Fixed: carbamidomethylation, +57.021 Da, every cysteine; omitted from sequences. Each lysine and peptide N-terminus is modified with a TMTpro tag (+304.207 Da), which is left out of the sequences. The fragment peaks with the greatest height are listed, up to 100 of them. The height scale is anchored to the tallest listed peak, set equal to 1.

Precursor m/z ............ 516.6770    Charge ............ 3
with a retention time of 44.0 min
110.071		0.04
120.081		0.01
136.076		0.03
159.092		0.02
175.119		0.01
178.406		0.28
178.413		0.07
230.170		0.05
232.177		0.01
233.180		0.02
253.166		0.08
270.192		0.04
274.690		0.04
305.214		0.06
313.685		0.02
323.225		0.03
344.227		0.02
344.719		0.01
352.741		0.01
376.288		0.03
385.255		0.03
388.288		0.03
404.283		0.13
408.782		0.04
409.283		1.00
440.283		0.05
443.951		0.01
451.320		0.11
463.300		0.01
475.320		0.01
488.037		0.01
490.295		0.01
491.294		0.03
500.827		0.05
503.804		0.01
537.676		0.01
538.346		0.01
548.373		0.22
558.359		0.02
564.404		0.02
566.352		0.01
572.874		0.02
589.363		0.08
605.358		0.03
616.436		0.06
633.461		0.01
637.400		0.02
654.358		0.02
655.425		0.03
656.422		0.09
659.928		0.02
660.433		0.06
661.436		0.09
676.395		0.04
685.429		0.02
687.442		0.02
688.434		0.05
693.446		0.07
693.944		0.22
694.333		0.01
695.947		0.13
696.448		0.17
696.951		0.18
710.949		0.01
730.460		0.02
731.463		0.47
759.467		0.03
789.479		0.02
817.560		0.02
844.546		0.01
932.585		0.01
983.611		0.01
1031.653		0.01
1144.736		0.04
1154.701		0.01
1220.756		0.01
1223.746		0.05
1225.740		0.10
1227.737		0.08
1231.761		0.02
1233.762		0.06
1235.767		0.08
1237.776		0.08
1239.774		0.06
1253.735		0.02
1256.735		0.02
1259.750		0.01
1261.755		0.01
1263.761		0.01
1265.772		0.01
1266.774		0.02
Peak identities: 270.192: internal LR | 274.690: y2^2 | 305.214: intact tag | 344.227: y3-17^2 | 352.741: y3^2 | 376.288: a1 | 404.283: b1 | 409.283: y4^2 | 451.320: y1 | 500.827: b6^2 | 548.373: y2 | 572.874: y7^2 | 616.436: b3 | 687.442: y3-17 | 731.463: b4 | 817.560: y4 | 844.546: b5 | 932.585: y5 | 1031.653: y6 | 1144.736: y7
Candidate: VLVDLRPK [very high]
Formula: C59[13C]14H128N14[15N]4O17
Explained intensity: 43%
Bond coverage: 7 of 7
From protein: Serine hydroxymethyltransferase, mitochondrial (SHMT2, P34897)
Position in protein: 382-389
Protein's organism: Homo sapiens
Cleavage: one end was not made by the enzyme

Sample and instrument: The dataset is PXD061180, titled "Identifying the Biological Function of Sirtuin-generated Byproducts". Organism(s): Homo sapiens. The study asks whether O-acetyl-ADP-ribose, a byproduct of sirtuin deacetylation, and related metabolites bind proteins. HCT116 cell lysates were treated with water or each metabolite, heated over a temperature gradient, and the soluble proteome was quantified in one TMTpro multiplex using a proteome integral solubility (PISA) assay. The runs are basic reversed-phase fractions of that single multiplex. The sample: strain: HCT116; material: cell lysate; extract: soluble fraction after 48-58 °C heat gradient; multiplexed treatments: water control, O-acetyl-ADP-ribose, ADP-ribose, nicotinamide, NAD, AMP (1 mM each). Proteolysis: trypsin. Mass spectrometer Orbitrap Fusion Lumos, fragmentation HCD.